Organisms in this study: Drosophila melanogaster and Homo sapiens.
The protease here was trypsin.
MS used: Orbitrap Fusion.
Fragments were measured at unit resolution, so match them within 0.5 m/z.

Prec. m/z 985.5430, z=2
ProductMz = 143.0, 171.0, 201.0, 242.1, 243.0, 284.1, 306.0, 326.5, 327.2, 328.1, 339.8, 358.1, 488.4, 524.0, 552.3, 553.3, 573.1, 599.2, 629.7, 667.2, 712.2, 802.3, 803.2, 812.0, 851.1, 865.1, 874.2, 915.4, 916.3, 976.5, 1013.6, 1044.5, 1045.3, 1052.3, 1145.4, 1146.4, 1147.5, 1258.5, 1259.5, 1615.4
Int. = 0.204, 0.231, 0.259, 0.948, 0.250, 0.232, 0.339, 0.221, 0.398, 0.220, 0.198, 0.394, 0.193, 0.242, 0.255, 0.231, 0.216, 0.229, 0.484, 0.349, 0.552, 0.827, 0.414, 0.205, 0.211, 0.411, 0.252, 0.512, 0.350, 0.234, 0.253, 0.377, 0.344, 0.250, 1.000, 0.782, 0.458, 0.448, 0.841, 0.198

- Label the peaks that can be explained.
  1145.4 [y9], 242.1 [b3], 802.3 [y6], 1146.4 [y9 isotope], 712.2 [b7], 915.4 [y7], 629.7 [y10 2+], 1258.5 [y10], 803.2 [y6 isotope], 865.1 [y14 2+], 327.2 [a4], 1044.5 [y8], 916.3 [y7 isotope], 306.0 [y2], 552.3 [y4], 976.5 [prec-H2O 2+], 171.0 [b2], 599.2 [b6], 573.1 [y9 2+], 143.0 [a2]

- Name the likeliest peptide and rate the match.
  {"GLALEDIITELHLFVMR": "99%"}

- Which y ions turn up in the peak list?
  y2, y4, y6, y7, y8, y9, y10 and y14.

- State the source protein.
  Activator 1 subunit 5 (RfC3, Q9VKW3, Drosophila melanogaster), residues 266 to 282.

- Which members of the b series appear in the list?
  b2, b3, b6 and b7.